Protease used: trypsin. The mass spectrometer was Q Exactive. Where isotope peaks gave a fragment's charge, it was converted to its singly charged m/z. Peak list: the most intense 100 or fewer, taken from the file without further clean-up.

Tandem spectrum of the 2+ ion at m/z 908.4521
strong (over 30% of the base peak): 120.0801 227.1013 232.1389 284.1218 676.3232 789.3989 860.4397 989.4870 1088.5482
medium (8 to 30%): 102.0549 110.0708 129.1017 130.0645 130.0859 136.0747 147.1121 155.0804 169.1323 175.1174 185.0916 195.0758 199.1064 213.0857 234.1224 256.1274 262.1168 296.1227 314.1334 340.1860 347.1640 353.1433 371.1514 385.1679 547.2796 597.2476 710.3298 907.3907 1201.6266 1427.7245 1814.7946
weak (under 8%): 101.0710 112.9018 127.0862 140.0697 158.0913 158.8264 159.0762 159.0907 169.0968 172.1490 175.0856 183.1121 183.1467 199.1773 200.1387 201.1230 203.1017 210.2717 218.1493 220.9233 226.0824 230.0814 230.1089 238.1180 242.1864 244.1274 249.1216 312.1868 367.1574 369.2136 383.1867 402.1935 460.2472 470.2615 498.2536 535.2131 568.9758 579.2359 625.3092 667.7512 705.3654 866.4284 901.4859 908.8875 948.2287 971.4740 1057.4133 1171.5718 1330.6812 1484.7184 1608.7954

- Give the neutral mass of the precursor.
  Subtract 1.00728 from the m/z and multiply the result by 2: 1814.890 Da.

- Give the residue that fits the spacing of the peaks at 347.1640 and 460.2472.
  The observed gap, 113.0832, agrees with the residue mass of leucine or isoleucine (L/I), 113.0841.

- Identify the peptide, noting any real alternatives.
  - ETTGPEIVEAIESLDGR: very strong, 99%

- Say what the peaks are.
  {"102.0549": "a1", "127.0862": "int GP-CO", "155.0804": "int GP", "158.0913": "y1-NH3", "159.0762": "int TG", "175.1174": "y1", "183.1121": "int SL-H2O", "199.1064": "int PE-CO", "201.1230": "int SL", "203.1017": "a2", "213.0857": "b2-H2O", "227.1013": "int PE", "232.1389": "y2", "238.1180": "int TGP-H2O", "256.1274": "int TGP", "284.1218": "int GPE", "314.1334": "b3-H2O", "340.1860": "int PEI", "347.1640": "y3", "371.1514": "b4-H2O", "385.1679": "int TGPE", "460.2472": "y4", "547.2796": "y5", "597.2476": "b6-H2O", "676.3232": "y6", "705.3654": "y13-H2O++", "710.3298": "b7-H2O", "789.3989": "y7", "860.4397": "y8", "971.4740": "y9-H2O", "989.4870": "y9", "1088.5482": "y10", "1201.6266": "y11", "1330.6812": "y12", "1427.7245": "y13"}

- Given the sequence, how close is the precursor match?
  The m/z should be 908.4522 in theory, so the error is -0.1 ppm.

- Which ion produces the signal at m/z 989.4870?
  m/z: 989.4870 | Ion: y9 | Description: the last 9 residues (EAIESLDGR), charge 1+

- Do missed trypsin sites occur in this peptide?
  Missed cleavages: none.